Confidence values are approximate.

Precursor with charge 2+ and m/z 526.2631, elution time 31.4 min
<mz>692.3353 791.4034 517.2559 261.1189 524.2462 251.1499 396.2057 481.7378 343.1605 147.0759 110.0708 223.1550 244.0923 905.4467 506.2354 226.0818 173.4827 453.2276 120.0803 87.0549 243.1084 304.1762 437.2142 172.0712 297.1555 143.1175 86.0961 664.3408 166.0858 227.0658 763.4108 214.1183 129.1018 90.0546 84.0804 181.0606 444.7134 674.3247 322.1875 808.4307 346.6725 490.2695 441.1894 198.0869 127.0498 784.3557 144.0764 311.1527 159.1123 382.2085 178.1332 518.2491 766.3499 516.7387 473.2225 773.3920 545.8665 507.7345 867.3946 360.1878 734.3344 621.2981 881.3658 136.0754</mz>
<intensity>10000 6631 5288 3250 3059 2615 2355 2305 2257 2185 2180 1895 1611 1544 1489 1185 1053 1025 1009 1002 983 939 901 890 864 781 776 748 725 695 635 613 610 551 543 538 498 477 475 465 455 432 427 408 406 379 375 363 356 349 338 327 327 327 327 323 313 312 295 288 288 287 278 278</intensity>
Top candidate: HLADSPAVNGA
Probability correct: 99%
Modified residues: none
Chemical formula: C44H70N14O16
Monoisotopic mass: 1050.5094 Da
Precursor error: +2.1 ppm
Share of listed intensity explained: 82%
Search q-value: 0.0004
Order not shown by the fragments: H1-L2
Fragment assignments: 90.05 -> y1 | 147.08 -> y2 | 261.12 -> y3 | 360.19 -> y4 | 251.15 -> b2 | 322.19 -> b3 | 437.21 -> b4 | 524.25 -> b5 | 621.30 -> b6 | 311.15 -> b6^2+ | 692.34 -> b7 | 346.67 -> b7^2+ | 791.40 -> b8 | 396.21 -> b8^2+ | 905.45 -> b9 | 453.23 -> b9^2+ | 481.74 -> b10^2+ | 243.11 -> y3-18 | 244.09 -> y3-17 | 343.16 -> y4-17 | 304.18 -> b3-18 | 506.24 -> b5-18 | 674.32 -> b7-18 | 773.39 -> b8-18 | 444.71 -> b9-17^2+ | 473.22 -> b10-17^2+ | 223.16 -> a2 | 664.34 -> a7 | 763.41 -> a8 | 517.26 -> p-18^2+ | 144.08 -> NG-28 internal | 172.07 -> NG internal | 214.12 -> VN internal | 382.21 -> PAVN internal | 86.10 -> immonium L/I | 87.05 -> immonium N | 110.07 -> immonium H

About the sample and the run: The sample derives from Homo sapiens. Recorded for this sample: run type: fraction series; strain: SK-N-MC expressing HLA-A*02:01; material: cells; health: Ewing sarcoma; treatment: interferon gamma; dose: 100 IU/mL; time: 24 h; extract: HLA class I peptides (bb7.2 immunoprecipitation); fraction: 10. No digest: the peptides were measured without adding a protease. Spectra were acquired by HCD fragmentation; the instrument was Orbitrap Fusion.